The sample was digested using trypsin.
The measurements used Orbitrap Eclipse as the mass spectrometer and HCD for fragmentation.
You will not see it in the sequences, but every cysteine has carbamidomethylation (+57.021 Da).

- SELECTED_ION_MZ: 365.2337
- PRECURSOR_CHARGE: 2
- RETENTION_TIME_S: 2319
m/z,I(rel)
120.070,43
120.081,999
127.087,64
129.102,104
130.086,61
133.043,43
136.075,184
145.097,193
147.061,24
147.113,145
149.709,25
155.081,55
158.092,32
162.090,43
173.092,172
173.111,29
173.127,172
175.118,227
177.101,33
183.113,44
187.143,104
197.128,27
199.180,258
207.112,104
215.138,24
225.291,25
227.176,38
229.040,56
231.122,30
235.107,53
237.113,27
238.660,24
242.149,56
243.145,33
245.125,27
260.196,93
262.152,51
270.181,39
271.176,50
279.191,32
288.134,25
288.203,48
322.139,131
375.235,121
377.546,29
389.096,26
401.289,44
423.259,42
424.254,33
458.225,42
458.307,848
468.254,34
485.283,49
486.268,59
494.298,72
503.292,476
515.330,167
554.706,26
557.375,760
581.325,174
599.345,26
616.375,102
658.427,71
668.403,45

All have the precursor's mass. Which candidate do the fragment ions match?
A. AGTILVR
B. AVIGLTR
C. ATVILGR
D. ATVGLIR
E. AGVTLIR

Select D (ATVGLIR). b and y ions that find a matching peak: 2 for A, 2 for B, 6 for C, 8 for D and 4 for E.

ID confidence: confident
Assignments: 175.118 y1 | 288.203 y2 | 401.289 y3 | 458.307 y4 | 557.375 y5 | 279.191 y5^2 | 658.427 y6 | 173.092 b2 | 158.092 y1-17 | 271.176 y2-17 | 155.081 b2-18 | 424.254 b5-18 | 145.097 a2 | 270.181 VGL internal